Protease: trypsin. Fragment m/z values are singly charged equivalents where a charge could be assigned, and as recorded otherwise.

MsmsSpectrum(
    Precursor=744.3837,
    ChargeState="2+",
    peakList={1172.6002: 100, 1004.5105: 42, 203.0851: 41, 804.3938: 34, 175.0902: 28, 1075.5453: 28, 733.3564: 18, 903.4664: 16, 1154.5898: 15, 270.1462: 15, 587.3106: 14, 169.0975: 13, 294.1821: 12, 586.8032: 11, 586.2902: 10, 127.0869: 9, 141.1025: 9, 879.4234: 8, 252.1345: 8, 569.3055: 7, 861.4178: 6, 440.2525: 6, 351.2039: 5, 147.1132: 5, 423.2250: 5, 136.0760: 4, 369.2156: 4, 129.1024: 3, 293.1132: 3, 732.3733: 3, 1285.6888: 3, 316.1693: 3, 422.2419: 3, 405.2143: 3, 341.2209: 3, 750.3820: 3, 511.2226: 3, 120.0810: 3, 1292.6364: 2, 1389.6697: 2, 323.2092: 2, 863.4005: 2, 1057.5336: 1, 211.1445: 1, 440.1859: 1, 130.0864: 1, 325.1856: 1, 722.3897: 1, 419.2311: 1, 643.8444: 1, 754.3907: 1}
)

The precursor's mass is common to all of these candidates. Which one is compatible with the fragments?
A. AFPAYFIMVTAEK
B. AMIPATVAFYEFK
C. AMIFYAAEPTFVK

AMIPATVAFYEFK, candidate B. Series b and y, matched ions: 4 for A, 14 for B and 6 for C.

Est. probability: 0.99
Assigned peaks: 147.1132 -> y1, 294.1821 -> y2, 423.2250 -> y3, 586.2902 -> y4, 733.3564 -> y5, 804.3938 -> y6, 903.4664 -> y7, 1004.5105 -> y8, 1075.5453 -> y9, 1172.6002 -> y10, 586.8032 -> y10++, 1285.6888 -> y11, 203.0851 -> b2, 316.1693 -> b3, 129.1024 -> y1-H2O, 130.0864 -> y1-NH3, 405.2143 -> y3-H2O, 1057.5336 -> y9-H2O, 1154.5898 -> y10-H2O, 175.0902 -> a2, 141.1025 -> PA-CO internal, 169.0975 -> PA internal, 211.1445 -> IP internal, 252.1345 -> PAT-H2O internal, 270.1462 -> PAT internal, 293.1132 -> YE internal, 369.2156 -> PATV internal, 419.2311 -> TVAF internal, 440.1859 -> FYE internal, 440.2525 -> PATVA internal, 511.2226 -> AFYE internal, 120.0810 -> imm(F), 136.0760 -> imm(Y)